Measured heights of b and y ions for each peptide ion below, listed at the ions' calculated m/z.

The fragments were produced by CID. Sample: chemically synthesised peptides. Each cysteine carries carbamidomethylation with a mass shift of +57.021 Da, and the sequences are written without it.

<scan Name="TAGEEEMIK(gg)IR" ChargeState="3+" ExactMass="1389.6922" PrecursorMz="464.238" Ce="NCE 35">
<mz>144.605 173.092 175.119 265.674 288.203 322.216 359.156 387.736 452.258 488.199 516.779 530.341 552.255 581.300 609.811 617.241 643.425 645.330 748.282 774.465 861.366 903.508</mz>
<intensity>80 130 50 30 140 60 10 70 40 10 60 310 50 20 1000 70 120 80 100 40 20 10</intensity>
<label>"y2++" "b2" "y1" "y3++" "y2" "y4++" "b4" "y5++" "y6++" "b5" "y7++" "y3" "b9++" "y8++" "y9++" "b6" "y4" "y10++" "b7" "y5" "b8" "y6"</label>
</scan>

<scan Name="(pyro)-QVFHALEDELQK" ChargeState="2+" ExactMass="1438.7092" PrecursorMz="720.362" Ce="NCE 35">
<mz>275.171 358.176 388.255 495.235 517.298 541.777 566.272 583.280 615.312 632.325 647.309 679.356 761.368 808.399 874.452 923.426 945.489 1052.468 1082.548 1165.552 1293.611</mz>
<intensity>60 20 140 720 450 570 670 10 300 290 20 390 490 320 860 620 1000 470 70 270 260</intensity>
<label>"y2" "b3" "y3" "b4" "y4" "y9++" "b5" "b10++" "y10++" "y5" "b11++" "b6" "y6" "b7" "y7" "b8" "y8" "b9" "y9" "b10" "b11"</label>
</scan>

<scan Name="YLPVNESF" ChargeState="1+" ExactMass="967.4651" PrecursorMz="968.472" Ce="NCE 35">
<mz>473.276 496.204 587.319 692.325 716.361 803.393</mz>
<intensity>10 20 20 1000 110 70</intensity>
<label>"b4" "y4" "b5" "y6" "b6" "b7"</label>
</scan>

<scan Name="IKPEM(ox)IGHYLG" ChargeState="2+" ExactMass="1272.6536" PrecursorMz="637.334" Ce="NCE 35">
<mz>242.186 352.187 461.744 489.246 516.745 543.276 546.267 580.792 599.818 615.317 659.351 728.401 785.423 806.387 922.482 1032.482 1085.545</mz>
<intensity>110 20 40 20 280 390 40 80 730 30 20 40 20 30 90 1000 20</intensity>
<label>"b2" "y3" "b8++" "y4" "y9++" "b9++" "y5" "y10++" "b10++" "b5" "y6" "b6" "b7" "y7" "b8" "y9" "b9"</label>
</scan>

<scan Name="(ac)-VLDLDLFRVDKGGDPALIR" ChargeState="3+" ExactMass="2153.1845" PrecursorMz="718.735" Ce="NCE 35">
<mz>255.170 370.197 371.216 463.775 472.324 483.281 521.288 569.377 570.822 598.308 648.873 678.880 684.404 707.390 722.407 741.425 778.949 793.415 798.447 836.462 877.460 893.005 926.542 934.002 950.518 990.544 1007.060 1014.562 1041.569 1113.630 1140.637 1228.657</mz>
<intensity>20 70 30 120 10 40 40 1000 360 50 90 10 20 60 20 40 200 970 220 390 10 360 70 10 410 30 180 40 20 50 10 80</intensity>
<label>"b2" "b3" "y7++" "y9++" "y4" "b4" "y10++" "y5" "y11++" "b5" "y12++" "b11++" "y6" "b12++" "y13++" "y7" "y14++" "b14++" "y8" "y15++" "b16++" "y16++" "y9" "b17++" "y17++" "b18++" "y18++" "b8" "y10" "b9" "y11" "b10"</label>
</scan>